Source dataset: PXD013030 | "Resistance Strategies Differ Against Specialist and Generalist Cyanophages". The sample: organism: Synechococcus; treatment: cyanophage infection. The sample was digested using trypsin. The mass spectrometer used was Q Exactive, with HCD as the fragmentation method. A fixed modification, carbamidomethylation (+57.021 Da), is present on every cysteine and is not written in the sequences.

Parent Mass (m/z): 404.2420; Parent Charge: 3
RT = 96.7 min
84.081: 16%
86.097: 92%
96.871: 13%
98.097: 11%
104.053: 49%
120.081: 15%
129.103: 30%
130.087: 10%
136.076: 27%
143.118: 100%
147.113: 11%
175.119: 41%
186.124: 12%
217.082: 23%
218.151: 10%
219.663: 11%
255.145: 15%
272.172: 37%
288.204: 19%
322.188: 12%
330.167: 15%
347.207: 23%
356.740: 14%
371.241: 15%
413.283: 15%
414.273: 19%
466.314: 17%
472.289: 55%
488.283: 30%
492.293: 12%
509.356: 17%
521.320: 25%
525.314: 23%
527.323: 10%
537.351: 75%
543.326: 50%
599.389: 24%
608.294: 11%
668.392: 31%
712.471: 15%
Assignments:
m/z 175.119: y1 +R
m/z 272.172: y2 +P
m/z 371.241: y3 +V
m/z 186.124: y3++
m/z 472.289: y4 +T
m/z 543.326: y5 +A
m/z 466.314: b4
m/z 537.351: b5 +A
m/z 668.392: b6 +M
m/z 255.145: y2-NH3
m/z 525.314: y5-H2O
m/z 509.356: a5
m/z 86.097: imm(L/I)
m/z 104.053: imm(M)
ID: VRPIAMATVPR
Confidence: very high
PTMs: none
Precursor error: +2.1 ppm
Intensity explained: 50%
Backbone bonds with an ion: 7 of 10
Neutral mass: 1209.704 Da